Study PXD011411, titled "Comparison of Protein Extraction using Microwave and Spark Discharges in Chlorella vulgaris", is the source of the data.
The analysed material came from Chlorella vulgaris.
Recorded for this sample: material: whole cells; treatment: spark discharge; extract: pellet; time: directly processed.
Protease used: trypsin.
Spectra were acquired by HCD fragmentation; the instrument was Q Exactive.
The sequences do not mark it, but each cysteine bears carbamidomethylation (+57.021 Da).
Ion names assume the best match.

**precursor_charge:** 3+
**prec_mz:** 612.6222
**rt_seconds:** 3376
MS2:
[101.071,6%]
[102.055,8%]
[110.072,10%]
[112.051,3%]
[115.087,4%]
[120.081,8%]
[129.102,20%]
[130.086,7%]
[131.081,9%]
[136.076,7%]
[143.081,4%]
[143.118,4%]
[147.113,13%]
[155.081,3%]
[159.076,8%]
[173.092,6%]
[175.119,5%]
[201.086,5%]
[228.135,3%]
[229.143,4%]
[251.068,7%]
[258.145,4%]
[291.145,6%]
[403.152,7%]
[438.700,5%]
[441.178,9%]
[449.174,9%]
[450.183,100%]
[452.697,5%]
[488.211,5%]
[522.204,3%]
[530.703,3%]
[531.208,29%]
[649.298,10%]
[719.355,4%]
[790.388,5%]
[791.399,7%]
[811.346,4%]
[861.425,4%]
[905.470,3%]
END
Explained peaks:
147.113 → y1 +K
719.355 → y7
790.388 → y8 +A
861.425 → y9 +A
159.076 → b2 +SA
452.697 → b8^2
488.211 → b9^2 +A
129.102 → y1-H2O
130.086 → y1-NH3
258.145 → y2-H2O
131.081 → a2
101.071 → immonium Q
102.055 → immonium E
110.072 → immonium H
Putative peptide: SAEQHDVHAAAGSVEAEK
Match probability: 90%
Other candidates: n/a
Elemental formula: C75H118N24O30 | Calculated mass: 1834.8446 Da | Precursor error: +0.1 ppm | Intensity explained: 29% | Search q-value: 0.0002 | Source protein: Uncharacterized protein (D9Q98_007845, A0A9D4THN7) | Location: 63-80 | Species: Chlorella vulgaris | Measured neutral mass: 1834.845 Da | Order not shown by the fragments: S1-A2, E3-H8, G12-E17